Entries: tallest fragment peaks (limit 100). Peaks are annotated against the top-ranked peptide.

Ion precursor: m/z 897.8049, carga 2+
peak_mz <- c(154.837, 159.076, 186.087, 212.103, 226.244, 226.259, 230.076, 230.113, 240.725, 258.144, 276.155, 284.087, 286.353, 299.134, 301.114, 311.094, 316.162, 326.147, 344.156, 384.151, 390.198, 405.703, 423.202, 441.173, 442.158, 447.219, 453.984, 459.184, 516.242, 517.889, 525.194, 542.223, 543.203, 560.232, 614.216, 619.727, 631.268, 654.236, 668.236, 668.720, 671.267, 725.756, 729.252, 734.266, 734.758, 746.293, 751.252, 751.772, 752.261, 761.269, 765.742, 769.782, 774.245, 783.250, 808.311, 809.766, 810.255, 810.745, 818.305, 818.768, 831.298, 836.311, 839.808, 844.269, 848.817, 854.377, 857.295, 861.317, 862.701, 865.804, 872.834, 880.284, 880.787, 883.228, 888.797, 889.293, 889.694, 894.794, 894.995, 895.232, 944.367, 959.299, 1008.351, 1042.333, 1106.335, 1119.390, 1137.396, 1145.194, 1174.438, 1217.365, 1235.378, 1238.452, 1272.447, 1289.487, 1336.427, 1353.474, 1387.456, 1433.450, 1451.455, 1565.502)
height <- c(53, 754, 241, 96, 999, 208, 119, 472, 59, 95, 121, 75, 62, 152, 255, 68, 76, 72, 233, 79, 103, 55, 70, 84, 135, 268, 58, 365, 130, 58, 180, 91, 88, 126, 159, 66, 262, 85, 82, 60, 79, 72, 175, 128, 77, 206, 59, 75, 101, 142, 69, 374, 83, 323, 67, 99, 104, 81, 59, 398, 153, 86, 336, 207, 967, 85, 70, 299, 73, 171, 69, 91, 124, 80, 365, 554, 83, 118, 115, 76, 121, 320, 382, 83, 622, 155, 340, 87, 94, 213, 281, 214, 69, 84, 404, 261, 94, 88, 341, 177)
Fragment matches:
b(2) 159.076
internal AN 186.087
b(3)-H2O 212.103
internal ND 230.076
b(3) 230.113
y(2)-H2O 258.144
y(2) 276.155
internal AND 301.114
a(4) 316.162
b(4)-H2O 326.147
b(4) 344.156
y(3) 390.198
b(5)-H2O 441.173
b(5)-NH3 442.158
y(4) 447.219
b(5) 459.184
y(5)-H3PO4 516.242
b(6)-H2O 542.223
b(6)-NH3 543.203
b(6) 560.232
y(5) 614.216
y(11)-H3PO4++ 619.727
y(6)-H3PO4 631.268
y(11)++ 668.720
b(7)-H2O 671.267
y(6) 729.252
y(13)-H3PO4++ 734.266
y(7)-H3PO4 746.293
y(13)-CH4SO++ 751.252
y(14)-H3PO4++ 769.782
y(13)-H2O++ 774.245
y(13)++ 783.250
a(8) 808.311
y(14)-H2O++ 809.766
y(14)-NH3++ 810.255
b(8)-H2O 818.305
y(14)++ 818.768
b(8) 836.311
y(7) 844.269
precursor-H3PO4++ 848.817
y(8)-H3PO4 861.317
precursor-CH4SO++ 865.804
precursor-H2O++ 888.797
precursor-NH3++ 889.293
y(8) 959.299
y(9)-H3PO4 1008.351
y(9)-CH4SO 1042.333
y(9) 1106.335
y(10)-H3PO4 1137.396
y(10)-H2O 1217.365
y(10) 1235.378
y(11)-H3PO4 1238.452
y(11) 1336.427
y(12)-H3PO4 1353.474
y(12)-CH4SO 1387.456
y(12)-H2O 1433.450
y(12) 1451.455
y(13) 1565.502
Potential peptides:
* SAANDTEM(ox)DDDS(ph)GNEK (high, 99%)
Calculated mass: 1793.5935 Da; Mass error: +1.0 ppm; Backbone bonds with an ion: 13 of 15

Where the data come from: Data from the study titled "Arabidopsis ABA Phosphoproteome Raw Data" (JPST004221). Sampled organism(s): Arabidopsis thaliana. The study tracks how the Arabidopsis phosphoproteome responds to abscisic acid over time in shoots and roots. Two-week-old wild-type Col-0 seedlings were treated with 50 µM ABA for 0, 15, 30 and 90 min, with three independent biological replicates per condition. Sample details: strain: Col-0; genotype: wild type; material: shoot; treatment: abscisic acid (ABA); dose: 50 µM; time: 90 min; extract: phosphopeptide enrichment (HAMMOC). Digestion enzyme: trypsin. Data were collected with HCD fragmentation on Q Exactive.